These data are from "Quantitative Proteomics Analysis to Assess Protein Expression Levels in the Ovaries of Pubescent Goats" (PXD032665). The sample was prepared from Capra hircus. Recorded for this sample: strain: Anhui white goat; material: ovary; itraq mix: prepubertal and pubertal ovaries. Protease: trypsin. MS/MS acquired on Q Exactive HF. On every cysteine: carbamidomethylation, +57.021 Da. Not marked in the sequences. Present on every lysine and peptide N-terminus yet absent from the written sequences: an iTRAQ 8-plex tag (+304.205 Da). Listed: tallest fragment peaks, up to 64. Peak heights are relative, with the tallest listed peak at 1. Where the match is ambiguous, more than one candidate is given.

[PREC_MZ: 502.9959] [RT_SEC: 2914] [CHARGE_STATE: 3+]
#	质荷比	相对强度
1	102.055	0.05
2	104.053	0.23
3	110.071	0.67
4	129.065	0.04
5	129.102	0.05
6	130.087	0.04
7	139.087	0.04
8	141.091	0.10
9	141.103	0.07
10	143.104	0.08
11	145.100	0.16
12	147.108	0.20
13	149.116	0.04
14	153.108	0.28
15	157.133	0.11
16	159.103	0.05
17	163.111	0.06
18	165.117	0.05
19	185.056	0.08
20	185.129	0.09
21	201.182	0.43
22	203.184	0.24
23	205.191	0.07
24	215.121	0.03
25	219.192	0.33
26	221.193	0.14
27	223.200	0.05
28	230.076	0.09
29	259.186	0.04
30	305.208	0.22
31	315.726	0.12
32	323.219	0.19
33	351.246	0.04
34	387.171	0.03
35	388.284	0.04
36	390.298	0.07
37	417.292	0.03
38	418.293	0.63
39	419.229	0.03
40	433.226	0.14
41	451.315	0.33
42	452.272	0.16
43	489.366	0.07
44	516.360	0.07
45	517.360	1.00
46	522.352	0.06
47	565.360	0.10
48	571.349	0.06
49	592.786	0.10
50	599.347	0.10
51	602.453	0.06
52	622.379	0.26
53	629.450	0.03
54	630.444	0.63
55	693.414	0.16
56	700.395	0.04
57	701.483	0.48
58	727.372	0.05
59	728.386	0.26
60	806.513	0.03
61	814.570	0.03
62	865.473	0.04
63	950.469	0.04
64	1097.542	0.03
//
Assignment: IVIALAGNK
P(correct): 0.99
Competing matches: n/a
PTMs: only the fixed ones | Elemental formula: C55[13C]14H123N17[15N]2O17 | Precursor neutral mass: 1505.966 Da
Identified fragments: 390.30: a1 | 418.29: b1 | 451.32: y1 | 489.37: a2 | 517.36: b2 | 565.36: y2 | 602.45: a3 | 622.38: y3 | 630.44: b3 | 693.41: y4 | 701.48: b4 | 814.57: b5